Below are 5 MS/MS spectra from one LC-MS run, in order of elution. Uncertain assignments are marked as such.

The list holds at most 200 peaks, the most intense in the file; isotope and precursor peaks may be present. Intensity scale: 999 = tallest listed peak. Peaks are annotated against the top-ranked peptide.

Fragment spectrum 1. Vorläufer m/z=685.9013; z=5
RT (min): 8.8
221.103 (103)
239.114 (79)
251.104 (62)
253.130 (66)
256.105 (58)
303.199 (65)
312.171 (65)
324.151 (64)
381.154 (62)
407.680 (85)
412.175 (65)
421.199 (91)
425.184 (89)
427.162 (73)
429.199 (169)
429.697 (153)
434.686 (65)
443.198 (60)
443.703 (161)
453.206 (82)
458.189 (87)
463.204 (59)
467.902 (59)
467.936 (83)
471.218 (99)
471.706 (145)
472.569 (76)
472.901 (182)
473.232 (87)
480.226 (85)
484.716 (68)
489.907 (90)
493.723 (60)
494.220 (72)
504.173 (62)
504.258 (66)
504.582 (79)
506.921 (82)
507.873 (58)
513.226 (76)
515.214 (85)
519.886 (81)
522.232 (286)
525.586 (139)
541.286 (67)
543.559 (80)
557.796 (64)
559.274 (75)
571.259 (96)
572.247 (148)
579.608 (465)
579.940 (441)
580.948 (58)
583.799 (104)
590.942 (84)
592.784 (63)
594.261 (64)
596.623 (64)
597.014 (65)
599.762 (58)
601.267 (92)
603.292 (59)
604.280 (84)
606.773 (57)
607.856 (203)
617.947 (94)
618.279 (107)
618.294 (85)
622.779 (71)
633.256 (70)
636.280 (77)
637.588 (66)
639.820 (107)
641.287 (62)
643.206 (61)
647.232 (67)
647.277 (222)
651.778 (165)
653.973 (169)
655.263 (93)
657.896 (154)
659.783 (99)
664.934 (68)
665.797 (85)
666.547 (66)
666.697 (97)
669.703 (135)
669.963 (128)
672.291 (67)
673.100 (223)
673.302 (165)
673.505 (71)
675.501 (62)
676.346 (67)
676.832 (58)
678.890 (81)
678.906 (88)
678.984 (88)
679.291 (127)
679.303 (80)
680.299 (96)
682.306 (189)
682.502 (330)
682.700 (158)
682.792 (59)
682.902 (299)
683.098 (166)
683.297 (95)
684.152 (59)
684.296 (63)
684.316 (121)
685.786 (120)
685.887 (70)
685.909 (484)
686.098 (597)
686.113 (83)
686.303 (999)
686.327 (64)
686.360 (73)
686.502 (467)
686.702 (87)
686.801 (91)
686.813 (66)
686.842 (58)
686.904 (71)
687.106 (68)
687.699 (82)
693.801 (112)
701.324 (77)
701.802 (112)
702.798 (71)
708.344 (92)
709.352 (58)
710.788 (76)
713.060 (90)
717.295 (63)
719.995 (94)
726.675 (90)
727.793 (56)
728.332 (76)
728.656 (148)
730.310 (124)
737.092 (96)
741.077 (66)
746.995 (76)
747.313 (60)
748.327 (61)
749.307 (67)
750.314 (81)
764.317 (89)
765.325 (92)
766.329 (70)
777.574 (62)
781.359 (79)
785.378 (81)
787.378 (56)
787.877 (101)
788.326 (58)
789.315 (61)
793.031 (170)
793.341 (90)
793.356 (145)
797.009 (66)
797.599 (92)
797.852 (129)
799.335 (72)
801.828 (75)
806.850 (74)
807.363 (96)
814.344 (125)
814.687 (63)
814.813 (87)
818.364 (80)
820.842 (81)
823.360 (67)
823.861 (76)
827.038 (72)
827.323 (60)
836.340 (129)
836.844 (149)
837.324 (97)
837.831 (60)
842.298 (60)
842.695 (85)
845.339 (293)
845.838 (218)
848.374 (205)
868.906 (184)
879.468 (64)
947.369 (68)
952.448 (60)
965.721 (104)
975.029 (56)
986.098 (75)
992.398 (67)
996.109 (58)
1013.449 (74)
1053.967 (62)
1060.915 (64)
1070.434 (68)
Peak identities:
b2-H2O 221.10
b2 239.11
y3 303.20
a3 312.17
b8(2+) 443.20
y15(3+) 472.57
b9-H2O(2+) 484.72
b9(2+) 493.72
b9(2+) M+1 494.22
b10-H2O(2+) 513.23
b10(2+) 522.23
b5-H2O 572.25
y18(3+) 579.61
y18(3+) M+1 579.94
b12(2+) 594.26
y19(3+) 617.95
y19(3+) M+1 618.28
b13(2+) 622.78
y14(2+) 639.82
b6 647.28
prec-CH4SO(5+) 673.10
prec-CH4SO(5+) M+1 673.30
prec-CH4SO(5+) M+2 673.51
y15-CH4SO(2+) 676.35
prec-H2O(5+) 682.31
prec-NH3(5+) 682.50
prec-NH3(5+) M+1 682.70
prec-NH3(5+) M+2 682.90
prec-NH3(5+) M+3 683.10
b15(2+) 701.80
y15(2+) 708.34
b16(2+) 730.31
y24(3+) 747.00
b7 748.33
y17(2+) 787.38
y17(2+) M+1 787.88
b24(3+) 788.33
b18-H2O(2+) 836.34
b18-H2O(2+) M+1 836.84
b18(2+) 845.34
b18(2+) M+1 845.84
y18(2+) 868.91
y22-H2O(2+) 1053.97
Proposed peptides:
1. HTTSYGTHTGSGGGTGDDYGTHNTRGGGGM[Oxidation]TGAVGK, 90%
Matched intensity: 28%; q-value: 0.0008; Precursor neutral mass: 3424.470 Da; Residues the ladder does not order: H1-T2, T3-G6, S11-G12, G14-T15, G20-T21, N23-T24, R25-A33, V34-K36

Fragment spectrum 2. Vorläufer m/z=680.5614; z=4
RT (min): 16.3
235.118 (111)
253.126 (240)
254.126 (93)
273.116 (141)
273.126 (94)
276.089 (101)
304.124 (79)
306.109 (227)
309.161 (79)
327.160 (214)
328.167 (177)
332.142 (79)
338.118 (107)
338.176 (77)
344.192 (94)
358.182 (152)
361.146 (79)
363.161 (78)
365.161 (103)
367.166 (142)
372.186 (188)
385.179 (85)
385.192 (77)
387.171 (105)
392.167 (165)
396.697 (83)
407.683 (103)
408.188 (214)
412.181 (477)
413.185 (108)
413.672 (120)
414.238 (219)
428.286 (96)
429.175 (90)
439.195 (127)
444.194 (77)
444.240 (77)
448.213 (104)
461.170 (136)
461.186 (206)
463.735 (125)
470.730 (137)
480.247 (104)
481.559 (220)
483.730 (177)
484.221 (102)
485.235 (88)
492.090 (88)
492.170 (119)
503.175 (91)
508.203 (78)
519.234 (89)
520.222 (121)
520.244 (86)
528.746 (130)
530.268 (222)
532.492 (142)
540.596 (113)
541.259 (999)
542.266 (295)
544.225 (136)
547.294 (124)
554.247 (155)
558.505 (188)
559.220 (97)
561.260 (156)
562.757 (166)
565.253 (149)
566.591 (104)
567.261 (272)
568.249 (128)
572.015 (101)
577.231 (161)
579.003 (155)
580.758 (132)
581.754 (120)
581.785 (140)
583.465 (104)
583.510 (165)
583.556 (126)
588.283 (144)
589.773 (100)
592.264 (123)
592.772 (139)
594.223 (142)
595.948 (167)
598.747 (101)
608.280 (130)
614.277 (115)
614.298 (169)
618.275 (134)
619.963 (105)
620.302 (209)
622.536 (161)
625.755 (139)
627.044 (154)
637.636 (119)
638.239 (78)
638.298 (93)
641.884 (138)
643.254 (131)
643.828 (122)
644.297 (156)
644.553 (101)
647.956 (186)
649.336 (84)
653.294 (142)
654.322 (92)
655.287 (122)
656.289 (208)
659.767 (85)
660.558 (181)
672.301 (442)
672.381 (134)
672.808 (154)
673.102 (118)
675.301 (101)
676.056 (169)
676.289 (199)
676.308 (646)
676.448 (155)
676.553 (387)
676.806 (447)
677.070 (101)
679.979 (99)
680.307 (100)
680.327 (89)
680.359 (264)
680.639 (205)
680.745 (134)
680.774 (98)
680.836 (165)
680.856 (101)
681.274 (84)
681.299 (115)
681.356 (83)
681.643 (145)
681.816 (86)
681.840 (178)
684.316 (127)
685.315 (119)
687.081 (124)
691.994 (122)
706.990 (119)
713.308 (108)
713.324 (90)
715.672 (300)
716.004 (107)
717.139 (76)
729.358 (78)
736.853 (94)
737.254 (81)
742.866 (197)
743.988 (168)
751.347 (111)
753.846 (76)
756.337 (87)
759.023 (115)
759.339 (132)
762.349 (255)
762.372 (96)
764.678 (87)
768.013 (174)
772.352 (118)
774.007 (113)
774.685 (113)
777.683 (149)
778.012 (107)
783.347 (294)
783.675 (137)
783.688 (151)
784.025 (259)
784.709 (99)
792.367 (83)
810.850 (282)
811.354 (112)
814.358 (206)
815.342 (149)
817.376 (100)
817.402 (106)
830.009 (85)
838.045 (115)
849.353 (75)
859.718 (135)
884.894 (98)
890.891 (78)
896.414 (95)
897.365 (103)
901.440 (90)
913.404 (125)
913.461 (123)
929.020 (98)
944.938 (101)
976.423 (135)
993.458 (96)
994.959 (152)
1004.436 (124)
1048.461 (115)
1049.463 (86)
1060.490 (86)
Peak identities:
y2-H2O 235.12
y2 253.13
b3 273.12
internal-GM[Oxidation]T 306.11
internal-GHH 332.14
a4 344.19
b4 372.19
y7(2+) 407.68
b5-NH3 412.18
b5-NH3 M+1 413.19
internal-GHHE 461.19
y9-H2O(2+) 483.73
y4 519.23
y10(2+) 541.26
b6-NH3 559.22
b12-H2O(2+) 565.25
y11-NH3(2+) 589.77
y16(3+) 595.95
y5 656.29
prec-H2O(4+) 676.06
prec-NH3(4+) 676.31
prec-NH3(4+) M+1 676.55
prec-NH3(4+) M+2 676.81
y6 713.31
y22(3+) 783.35
y22(3+) M+1 783.68
y22(3+) M+1 783.69
y22(3+) M+2 784.03
b16-H2O(2+) 810.85
b16-H2O(2+) M+1 811.35
y7 814.36
y16-NH3(2+) 884.89
b19-NH3(2+) 944.94
y18(2+) 993.46
b20-H2O(2+) 994.96
Proposed peptides:
1. QSGVGM[Oxidation]TGEAGRTFENPGLTGHHEPH, 60%
2. something else, 40%
Precursor neutral mass: 2718.216 Da

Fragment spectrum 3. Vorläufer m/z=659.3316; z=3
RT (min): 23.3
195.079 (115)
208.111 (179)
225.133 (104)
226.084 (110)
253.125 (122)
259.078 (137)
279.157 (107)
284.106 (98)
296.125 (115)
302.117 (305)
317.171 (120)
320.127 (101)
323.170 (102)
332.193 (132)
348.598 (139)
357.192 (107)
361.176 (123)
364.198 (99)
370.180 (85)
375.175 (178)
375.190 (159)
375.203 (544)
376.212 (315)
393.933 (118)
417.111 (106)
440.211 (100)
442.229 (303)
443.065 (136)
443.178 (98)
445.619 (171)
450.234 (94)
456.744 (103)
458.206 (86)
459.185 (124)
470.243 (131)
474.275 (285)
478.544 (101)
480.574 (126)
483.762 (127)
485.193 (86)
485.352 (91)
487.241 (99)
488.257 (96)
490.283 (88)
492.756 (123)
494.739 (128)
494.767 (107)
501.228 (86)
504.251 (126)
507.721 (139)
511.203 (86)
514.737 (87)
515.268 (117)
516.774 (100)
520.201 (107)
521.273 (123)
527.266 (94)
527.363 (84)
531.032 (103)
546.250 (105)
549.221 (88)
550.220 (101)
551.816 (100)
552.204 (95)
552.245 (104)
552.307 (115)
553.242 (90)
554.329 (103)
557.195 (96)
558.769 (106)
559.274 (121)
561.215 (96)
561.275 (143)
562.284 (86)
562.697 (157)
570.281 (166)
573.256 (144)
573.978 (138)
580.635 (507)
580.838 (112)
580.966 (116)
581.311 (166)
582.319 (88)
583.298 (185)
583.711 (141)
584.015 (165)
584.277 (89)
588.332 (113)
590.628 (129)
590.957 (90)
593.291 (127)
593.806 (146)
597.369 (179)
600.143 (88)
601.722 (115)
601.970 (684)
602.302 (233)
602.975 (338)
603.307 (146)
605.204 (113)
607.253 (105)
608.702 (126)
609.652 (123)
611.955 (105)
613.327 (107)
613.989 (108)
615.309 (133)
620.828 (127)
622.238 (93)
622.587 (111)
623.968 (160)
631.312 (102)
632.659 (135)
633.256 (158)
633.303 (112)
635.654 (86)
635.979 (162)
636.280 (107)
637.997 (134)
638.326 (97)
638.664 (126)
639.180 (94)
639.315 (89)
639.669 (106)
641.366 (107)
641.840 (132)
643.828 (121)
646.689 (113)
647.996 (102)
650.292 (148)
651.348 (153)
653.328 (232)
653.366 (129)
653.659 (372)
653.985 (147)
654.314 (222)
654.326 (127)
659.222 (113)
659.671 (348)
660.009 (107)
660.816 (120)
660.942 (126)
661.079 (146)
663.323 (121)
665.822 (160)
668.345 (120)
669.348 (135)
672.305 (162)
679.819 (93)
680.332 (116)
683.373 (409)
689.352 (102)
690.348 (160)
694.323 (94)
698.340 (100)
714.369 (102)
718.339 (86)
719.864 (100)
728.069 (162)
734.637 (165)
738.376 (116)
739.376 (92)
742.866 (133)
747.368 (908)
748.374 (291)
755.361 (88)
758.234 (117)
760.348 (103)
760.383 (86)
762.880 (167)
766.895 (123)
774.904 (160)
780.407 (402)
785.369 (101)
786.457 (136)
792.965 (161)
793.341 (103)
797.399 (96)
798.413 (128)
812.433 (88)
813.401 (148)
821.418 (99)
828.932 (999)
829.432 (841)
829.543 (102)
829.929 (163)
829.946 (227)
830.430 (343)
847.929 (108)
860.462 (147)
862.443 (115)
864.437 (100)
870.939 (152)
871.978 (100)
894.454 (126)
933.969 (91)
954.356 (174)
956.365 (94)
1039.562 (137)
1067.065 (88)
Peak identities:
b3-H2O 302.12
b3 320.13
y3-H2O 357.19
y3 375.20
b5-CH4SO 440.21
internal-PSEK 442.23
y4 474.28
b10(2+) 558.77
b10(2+) M+1 559.27
y16(3+) 601.97
y16(3+) M+1 602.30
b11(2+) 615.31
b6 633.26
y17(3+) 635.65
prec-CH4SO(3+) 638.00
prec-CH4SO(3+) M+1 638.33
prec-CH4SO(3+) M+2 638.66
b12(2+) 643.83
prec-H2O(3+) 653.33
prec-NH3(3+) 653.66
internal-PSEKIQ 683.37
y6 690.35
b14-H2O(2+) 742.87
y7 747.37
y7 M+1 748.37
y14(2+) 780.41
y15(2+) 828.93
y15(2+) M+1 829.43
y15(2+) M+2 829.93
y8 860.46
Proposed peptides:
1. ATM[Oxidation]PSEKIQNLGSEVPMK, 90%
Matched intensity: 29%; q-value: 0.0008; Precursor neutral mass: 1974.973 Da; Residues the ladder does not order: S5-E6, K7-N10, S13-E14, P16-K18

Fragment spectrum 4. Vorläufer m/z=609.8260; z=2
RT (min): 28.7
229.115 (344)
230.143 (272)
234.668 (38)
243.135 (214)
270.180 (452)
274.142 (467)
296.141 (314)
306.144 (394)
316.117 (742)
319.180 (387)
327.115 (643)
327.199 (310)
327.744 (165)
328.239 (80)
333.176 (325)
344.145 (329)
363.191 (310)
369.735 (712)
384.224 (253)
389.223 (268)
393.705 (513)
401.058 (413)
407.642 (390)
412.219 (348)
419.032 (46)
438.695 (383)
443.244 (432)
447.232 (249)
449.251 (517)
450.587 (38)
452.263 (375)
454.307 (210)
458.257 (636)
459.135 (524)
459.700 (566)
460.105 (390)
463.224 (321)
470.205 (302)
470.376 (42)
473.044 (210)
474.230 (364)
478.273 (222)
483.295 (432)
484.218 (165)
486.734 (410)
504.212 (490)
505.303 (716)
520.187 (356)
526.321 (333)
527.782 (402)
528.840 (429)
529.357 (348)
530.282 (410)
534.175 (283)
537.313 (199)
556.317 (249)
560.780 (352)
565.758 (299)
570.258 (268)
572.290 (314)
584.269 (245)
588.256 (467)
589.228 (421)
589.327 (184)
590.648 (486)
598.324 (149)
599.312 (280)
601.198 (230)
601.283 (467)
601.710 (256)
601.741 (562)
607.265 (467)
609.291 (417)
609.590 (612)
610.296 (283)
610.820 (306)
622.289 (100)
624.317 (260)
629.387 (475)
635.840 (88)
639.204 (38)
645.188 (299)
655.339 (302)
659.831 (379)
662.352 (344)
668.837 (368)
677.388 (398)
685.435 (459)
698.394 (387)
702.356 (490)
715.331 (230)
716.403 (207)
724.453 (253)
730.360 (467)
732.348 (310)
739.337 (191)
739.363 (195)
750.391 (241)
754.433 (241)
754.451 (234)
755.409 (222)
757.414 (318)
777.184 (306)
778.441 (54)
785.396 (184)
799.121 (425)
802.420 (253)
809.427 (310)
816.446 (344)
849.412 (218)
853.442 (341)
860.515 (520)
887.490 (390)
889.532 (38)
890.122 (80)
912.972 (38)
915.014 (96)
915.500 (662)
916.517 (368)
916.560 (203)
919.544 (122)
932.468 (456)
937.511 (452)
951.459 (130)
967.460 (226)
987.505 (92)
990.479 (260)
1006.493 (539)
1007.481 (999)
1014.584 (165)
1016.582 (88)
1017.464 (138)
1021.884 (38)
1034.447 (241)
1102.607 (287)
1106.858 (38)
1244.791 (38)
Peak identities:
b3 327.20
y7(2+) 389.22
b8-H2O(2+) 449.25
b8(2+) 458.26
b5 598.32
b7-NH3 785.40
b7 802.42
b8 915.50
y9 1006.49
b9 1014.58
Proposed peptides:
1. VINDRFGIVEG, 15%
2. VLNDRFGIVEG, 15%
3. something else, 70%
The I/L forms fit the peaks equally well.
Precursor neutral mass: 1217.637 Da

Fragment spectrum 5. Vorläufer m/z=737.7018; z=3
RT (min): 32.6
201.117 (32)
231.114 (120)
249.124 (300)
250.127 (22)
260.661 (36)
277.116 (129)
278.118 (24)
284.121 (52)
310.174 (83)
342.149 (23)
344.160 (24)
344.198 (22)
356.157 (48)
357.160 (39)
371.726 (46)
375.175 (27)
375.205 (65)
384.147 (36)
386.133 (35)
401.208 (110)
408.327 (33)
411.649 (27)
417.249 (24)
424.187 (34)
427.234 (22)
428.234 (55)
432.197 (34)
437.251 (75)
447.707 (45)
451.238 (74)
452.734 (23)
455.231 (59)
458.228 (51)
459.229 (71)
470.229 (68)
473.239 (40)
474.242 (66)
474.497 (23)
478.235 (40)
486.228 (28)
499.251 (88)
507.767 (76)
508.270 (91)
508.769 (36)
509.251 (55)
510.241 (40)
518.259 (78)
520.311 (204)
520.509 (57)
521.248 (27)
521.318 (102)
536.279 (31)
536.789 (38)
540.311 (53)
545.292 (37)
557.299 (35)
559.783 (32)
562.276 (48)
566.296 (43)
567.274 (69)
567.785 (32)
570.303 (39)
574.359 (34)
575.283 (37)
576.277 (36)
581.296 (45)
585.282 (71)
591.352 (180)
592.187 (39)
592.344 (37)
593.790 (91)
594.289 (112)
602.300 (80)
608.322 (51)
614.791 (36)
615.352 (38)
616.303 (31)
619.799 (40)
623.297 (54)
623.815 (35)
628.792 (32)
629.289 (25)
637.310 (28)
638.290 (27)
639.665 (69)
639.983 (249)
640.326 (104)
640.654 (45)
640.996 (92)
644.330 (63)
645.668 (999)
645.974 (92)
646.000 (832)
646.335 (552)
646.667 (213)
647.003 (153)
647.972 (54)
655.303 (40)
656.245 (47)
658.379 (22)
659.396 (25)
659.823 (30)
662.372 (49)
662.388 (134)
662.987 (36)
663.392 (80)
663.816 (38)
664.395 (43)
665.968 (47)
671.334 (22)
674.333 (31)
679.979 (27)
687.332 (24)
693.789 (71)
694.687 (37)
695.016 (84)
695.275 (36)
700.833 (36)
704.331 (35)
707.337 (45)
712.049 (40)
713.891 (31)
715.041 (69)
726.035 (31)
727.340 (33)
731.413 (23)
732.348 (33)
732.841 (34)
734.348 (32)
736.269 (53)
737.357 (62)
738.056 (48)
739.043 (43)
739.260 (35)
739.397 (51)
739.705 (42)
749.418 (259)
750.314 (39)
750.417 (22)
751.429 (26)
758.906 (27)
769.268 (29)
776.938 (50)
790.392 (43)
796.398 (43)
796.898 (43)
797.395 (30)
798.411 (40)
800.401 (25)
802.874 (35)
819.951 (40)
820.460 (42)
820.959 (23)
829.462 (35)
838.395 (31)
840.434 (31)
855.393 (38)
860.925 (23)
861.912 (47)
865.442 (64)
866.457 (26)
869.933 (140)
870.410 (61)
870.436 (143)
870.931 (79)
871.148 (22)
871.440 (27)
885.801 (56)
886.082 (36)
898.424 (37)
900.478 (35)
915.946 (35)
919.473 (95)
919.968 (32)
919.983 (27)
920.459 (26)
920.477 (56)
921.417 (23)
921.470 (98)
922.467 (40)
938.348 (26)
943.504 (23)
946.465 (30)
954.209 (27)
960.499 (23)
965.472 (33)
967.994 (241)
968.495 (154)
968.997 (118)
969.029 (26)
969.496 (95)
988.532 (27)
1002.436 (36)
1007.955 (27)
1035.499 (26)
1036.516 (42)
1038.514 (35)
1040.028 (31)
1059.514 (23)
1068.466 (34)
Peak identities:
a2 249.12
a2 M+1 250.13
y4(2+) 260.66
b2 277.12
b2 M+1 278.12
y2 310.17
internal-FPV 344.20
b3-H2O 356.16
y7(2+) 375.21
b4-H2O 455.23
b4 473.24
y10-H2O(2+) 509.25
y10(2+) 518.26
y4 520.31
y4 M+1 521.32
y11(2+) 567.79
y5 591.35
b5-H2O 602.30
y12-H2O(2+) 616.30
b11-NH3(2+) 637.31
y18(3+) 645.67
y18(3+) M+1 646.00
y18(3+) M+2 646.34
y18(3+) M+3 646.67
y6 662.39
y6 M+1 663.39
y6 M+2 664.40
b12(2+) 674.33
y19(3+) 694.69
y19(3+) M+1 695.02
y7-H2O 731.41
y7 749.42
y7 M+1 750.42
y15(2+) 796.40
y15(2+) M+1 796.90
y15(2+) M+2 797.40
y16-H2O(2+) 860.93
y16(2+) 869.93
y16(2+) M+1 870.44
y16(2+) M+2 870.93
y16(2+) M+3 871.44
y17(2+) 919.47
y17(2+) M+1 919.97
y17(2+) M+1 919.98
y17(2+) M+2 920.48
y9 921.47
y9 M+1 922.47
y18(2+) 967.99
y18(2+) M+1 968.50
y18(2+) M+2 969.00
y18(2+) M+3 969.50
y10 1035.50
b9-H2O 1059.51
Proposed peptides:
1. EFPVFDKVDVNGDSAAPIYK, 99%
Matched intensity: 49%; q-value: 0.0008; Precursor neutral mass: 2210.084 Da; Residues the ladder does not order: D6-D9, P17-I18, Y19-K20

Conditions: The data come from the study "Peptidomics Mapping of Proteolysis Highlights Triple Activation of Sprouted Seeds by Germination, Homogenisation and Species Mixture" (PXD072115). Instrument = timsTOF Pro.